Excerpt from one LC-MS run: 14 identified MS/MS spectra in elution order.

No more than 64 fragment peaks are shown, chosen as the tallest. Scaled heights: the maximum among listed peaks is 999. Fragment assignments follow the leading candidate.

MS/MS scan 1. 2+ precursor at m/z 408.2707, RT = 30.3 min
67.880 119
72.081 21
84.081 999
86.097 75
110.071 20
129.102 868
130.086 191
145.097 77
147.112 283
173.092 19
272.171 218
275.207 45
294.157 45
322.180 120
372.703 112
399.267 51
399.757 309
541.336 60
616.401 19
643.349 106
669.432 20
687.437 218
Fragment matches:
m/z 147.112: y1+
m/z 275.207: y2+
m/z 616.401: y5+
m/z 687.437: y6+
m/z 541.336: b5+
m/z 669.432: b6+
m/z 129.102: y1-H2O+
m/z 130.086: y1-NH3+
m/z 399.267: precursor-H2O++
m/z 399.757: precursor-NH3++
m/z 84.081: K-NH3 immonium
m/z 86.097: L/I immonium
Sequence: KADLLKK - 95%

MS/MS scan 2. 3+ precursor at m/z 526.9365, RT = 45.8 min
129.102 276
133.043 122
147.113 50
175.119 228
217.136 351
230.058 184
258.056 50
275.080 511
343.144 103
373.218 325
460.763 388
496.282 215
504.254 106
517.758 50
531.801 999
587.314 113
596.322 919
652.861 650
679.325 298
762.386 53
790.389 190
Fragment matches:
m/z 175.119: y1+
m/z 460.763: y8++
m/z 496.282: y9++
m/z 531.801: y10++
m/z 596.322: y11++
m/z 652.861: y12++
m/z 275.080: b2+
m/z 587.314: y11-H2O++
m/z 258.056: b2-NH3+
m/z 133.043: a1+
Sequence: C(cam)NIEAAPGIHGQRR - 90%

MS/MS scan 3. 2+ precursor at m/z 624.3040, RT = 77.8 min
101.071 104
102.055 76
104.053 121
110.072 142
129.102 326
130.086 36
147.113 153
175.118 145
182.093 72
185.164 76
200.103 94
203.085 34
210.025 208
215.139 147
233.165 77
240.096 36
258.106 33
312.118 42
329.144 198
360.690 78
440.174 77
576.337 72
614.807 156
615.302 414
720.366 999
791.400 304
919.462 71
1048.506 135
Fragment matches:
m/z 175.118: y1+
m/z 720.366: y6+
m/z 360.690: y6++
m/z 791.400: y7+
m/z 919.462: y8+
m/z 1048.506: y9+
m/z 200.103: b2+
m/z 329.144: b3+
m/z 182.093: b2-H2O+
m/z 312.118: b3-NH3+
m/z 440.174: b4-NH3+
m/z 101.071: a1+
m/z 615.302: precursor-H2O++
m/z 240.096: int(EQ-H2O)
m/z 258.106: int(EQ)
m/z 102.055: E immonium
Sequence: QAEQAPGDYIR - 99%

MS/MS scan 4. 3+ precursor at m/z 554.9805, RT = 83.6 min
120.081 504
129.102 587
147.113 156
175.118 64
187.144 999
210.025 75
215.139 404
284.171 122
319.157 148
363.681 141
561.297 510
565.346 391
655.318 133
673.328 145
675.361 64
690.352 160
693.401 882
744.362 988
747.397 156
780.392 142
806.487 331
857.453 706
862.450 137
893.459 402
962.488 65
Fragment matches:
m/z 147.113: y1+
m/z 284.171: y2+
m/z 565.346: y5+
m/z 693.401: y7+
m/z 806.487: y8+
m/z 673.328: b7+
m/z 744.362: b8+
m/z 857.453: b9+
m/z 129.102: y1-H2O+
m/z 655.318: b7-H2O+
m/z 363.681: b8-H2O++
Sequence: RAAGETSALLGAPIAHK - 90%

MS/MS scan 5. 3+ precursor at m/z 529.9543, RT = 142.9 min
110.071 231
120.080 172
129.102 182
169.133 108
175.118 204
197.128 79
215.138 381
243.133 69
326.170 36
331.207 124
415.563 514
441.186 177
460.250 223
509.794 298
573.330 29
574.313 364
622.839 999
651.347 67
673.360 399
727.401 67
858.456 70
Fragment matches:
m/z 175.118: y1+
m/z 509.794: y8++
m/z 574.313: y9++
m/z 622.839: y10++
m/z 415.563: y10+++
m/z 673.360: y11++
m/z 243.133: b2+
m/z 326.170: b3-H2O+
m/z 215.138: a2+
m/z 120.080: F immonium
Sequence: EITPEFVRQEIAR - 90%

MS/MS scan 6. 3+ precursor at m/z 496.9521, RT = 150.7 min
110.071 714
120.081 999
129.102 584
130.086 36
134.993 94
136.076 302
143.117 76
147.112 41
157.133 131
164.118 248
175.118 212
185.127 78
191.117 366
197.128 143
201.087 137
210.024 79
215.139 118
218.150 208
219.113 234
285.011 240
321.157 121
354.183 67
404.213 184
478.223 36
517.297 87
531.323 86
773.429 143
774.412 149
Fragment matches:
m/z 147.112: y1+
m/z 218.150: y2+
m/z 404.213: y4+
m/z 517.297: y5+
m/z 185.127: b2+
m/z 531.323: b5+
m/z 129.102: y1-H2O+
m/z 130.086: y1-NH3+
m/z 157.133: a2+
m/z 120.081: F immonium
Sequence: ALKAFIAEQIADAK - 99%

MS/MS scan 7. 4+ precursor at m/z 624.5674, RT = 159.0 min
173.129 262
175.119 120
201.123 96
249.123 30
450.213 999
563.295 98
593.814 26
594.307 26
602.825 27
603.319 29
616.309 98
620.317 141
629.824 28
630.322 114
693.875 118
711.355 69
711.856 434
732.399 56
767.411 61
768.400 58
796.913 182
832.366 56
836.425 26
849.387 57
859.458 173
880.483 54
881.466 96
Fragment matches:
m/z 175.119: y1+
m/z 450.213: y4+
m/z 563.295: y5+
m/z 620.317: y6+
m/z 849.387: y8+
m/z 732.399: b6+
m/z 602.825: b11++
m/z 832.366: y8-NH3+
m/z 593.814: b11-H2O++
m/z 594.307: b11-NH3++
m/z 693.875: b13-H2O++
m/z 173.129: int(LS-CO)
m/z 201.123: int(LS)
Sequence: IRLSFDKDAGTVTLEDNGIGMSR - 90%

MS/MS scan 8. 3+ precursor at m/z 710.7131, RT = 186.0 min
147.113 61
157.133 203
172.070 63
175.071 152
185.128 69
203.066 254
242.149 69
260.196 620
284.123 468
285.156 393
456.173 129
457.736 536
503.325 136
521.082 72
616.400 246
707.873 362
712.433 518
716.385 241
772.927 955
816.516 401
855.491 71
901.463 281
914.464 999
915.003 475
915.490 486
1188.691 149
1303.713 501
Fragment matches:
m/z 147.113: y1+
m/z 260.196: y2+
m/z 616.400: y5+
m/z 816.516: y7+
m/z 1188.691: y11+
m/z 1303.713: y12+
m/z 716.385: y13++
m/z 772.927: y14++
m/z 915.003: y17++
m/z 203.066: b2+
m/z 707.873: y13-NH3++
m/z 284.123: b3-H2O+
m/z 456.173: b5-NH3+
m/z 175.071: a2+
m/z 172.070: int(GN)
m/z 242.149: int(LQ)
m/z 285.156: int(GNI)
Sequence: DSVGNILQDGDTVTVIKDLK - 99%

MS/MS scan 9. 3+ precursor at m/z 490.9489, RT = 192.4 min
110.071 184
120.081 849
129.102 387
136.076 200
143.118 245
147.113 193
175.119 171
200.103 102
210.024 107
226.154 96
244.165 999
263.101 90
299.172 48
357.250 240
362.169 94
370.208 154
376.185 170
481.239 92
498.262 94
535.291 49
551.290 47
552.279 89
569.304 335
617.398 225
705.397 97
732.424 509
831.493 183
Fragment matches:
m/z 147.113: y1+
m/z 244.165: y2+
m/z 357.250: y3+
m/z 617.398: y5+
m/z 732.424: y6+
m/z 831.493: y7+
m/z 200.103: b2+
m/z 299.172: b3+
m/z 370.208: b4+
m/z 498.262: b5+
m/z 569.304: b6+
m/z 129.102: y1-H2O+
m/z 226.154: y2-H2O+
m/z 481.239: b5-NH3+
m/z 551.290: b6-H2O+
m/z 552.279: b6-NH3+
m/z 263.101: int(DF)
m/z 362.169: int(VDF)
m/z 376.185: int(DFI)
m/z 120.081: F immonium
Sequence: QAVAQAAVDFILPK - 99%

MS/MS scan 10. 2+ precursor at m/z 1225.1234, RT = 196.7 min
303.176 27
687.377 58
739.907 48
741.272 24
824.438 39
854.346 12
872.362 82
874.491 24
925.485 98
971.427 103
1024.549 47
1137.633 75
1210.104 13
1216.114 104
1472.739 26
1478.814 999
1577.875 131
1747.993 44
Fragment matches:
m/z 303.176: y2+
m/z 687.377: y6+
m/z 824.438: y7+
m/z 925.485: y8+
m/z 1024.549: y9+
m/z 1137.633: y10+
m/z 1478.814: y13+
m/z 739.907: y13++
m/z 1577.875: y14+
m/z 1747.993: y16+
m/z 874.491: y16++
m/z 872.362: b8+
m/z 971.427: b9+
m/z 741.272: b7-H2O+
m/z 854.346: b8-H2O+
m/z 1216.114: precursor-H2O++
Sequence: EAEEQDGLVPMILVTHGVVEQR - 90%

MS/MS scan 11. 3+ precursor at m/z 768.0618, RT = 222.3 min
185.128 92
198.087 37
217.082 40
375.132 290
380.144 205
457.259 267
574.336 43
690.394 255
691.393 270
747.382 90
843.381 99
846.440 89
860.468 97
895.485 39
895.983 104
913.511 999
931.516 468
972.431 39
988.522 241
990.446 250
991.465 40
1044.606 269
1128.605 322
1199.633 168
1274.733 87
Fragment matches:
m/z 574.336: y5+
m/z 913.511: y8+
m/z 457.259: y8++
m/z 1128.605: y11+
m/z 1199.633: y12+
m/z 185.128: b2+
m/z 843.381: b9+
m/z 990.446: b10+
m/z 972.431: b10-H2O+
Sequence: ALSAADGEQFLAGSAPLEGWIAK - 90%

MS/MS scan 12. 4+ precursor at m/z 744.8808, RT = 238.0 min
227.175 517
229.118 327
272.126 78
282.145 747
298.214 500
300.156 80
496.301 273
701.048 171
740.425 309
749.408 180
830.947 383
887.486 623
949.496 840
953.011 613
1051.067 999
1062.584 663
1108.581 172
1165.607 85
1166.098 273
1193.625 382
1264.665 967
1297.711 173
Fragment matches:
m/z 496.301: y4+
m/z 740.425: y6+
m/z 1297.711: y12+
m/z 749.408: y14++
m/z 830.947: y15++
m/z 887.486: y16++
m/z 953.011: y17++
m/z 1051.067: y19++
m/z 701.048: y19+++
m/z 1165.607: y21++
m/z 229.118: b2+
m/z 300.156: b3+
m/z 282.145: b3-H2O+
m/z 272.126: int(AAE)
Sequence: EVAAEFDNPVMLYSIGKDSAVMLHLAR - 90%

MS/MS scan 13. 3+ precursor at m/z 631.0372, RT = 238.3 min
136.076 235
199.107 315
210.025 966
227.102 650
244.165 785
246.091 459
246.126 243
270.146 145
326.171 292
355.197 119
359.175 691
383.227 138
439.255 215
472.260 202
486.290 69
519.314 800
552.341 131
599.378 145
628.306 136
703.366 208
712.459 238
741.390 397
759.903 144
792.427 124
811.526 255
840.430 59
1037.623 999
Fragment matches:
m/z 244.165: y2+
m/z 486.290: y4+
m/z 599.378: y5+
m/z 712.459: y6+
m/z 811.526: y7+
m/z 1037.623: y9+
m/z 519.314: y9++
m/z 246.091: b2+
m/z 359.175: b3+
m/z 472.260: b4+
m/z 741.390: b7+
m/z 355.197: y3-H2O+
m/z 199.107: int(PT)
m/z 227.102: int(PE)
m/z 270.146: int(PTA)
m/z 326.171: int(PEV)
m/z 383.227: int(IPTA)
m/z 439.255: int(IPEV)
m/z 552.341: int(PEVLI)
Sequence: MNIIPTAIPEVLIIEPK - 99%

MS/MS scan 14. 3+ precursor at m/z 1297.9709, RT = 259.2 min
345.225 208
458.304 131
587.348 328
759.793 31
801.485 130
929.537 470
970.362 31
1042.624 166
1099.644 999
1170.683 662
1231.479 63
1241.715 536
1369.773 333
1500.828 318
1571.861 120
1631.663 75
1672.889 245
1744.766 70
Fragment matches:
m/z 345.225: y3+
m/z 458.304: y4+
m/z 587.348: y5+
m/z 801.485: y7+
m/z 929.537: y8+
m/z 1042.624: y9+
m/z 1099.644: y10+
m/z 1170.683: y11+
m/z 1241.715: y12+
m/z 1369.773: y13+
m/z 1500.828: y14+
m/z 1571.861: y15+
m/z 1672.889: y16+
m/z 970.362: b8+
m/z 1231.479: b10+
m/z 1631.663: b14+
m/z 1744.766: b15+
Sequence: DGGYYNNWNFSEALIAQYITAMQAAGIQTIELGLR - 99%

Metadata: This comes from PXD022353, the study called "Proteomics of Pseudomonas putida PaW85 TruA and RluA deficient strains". The sample is from Pseudomonas putida KT2440. Conditions of this sample: strain: PaW85 (KT2440 isogenic); material: whole cells; genotype: wild type; medium: M9 glucose + casamino acids; time: mid-log phase. Protease for the digest: trypsin. Instrument | LTQ Orbitrap XL.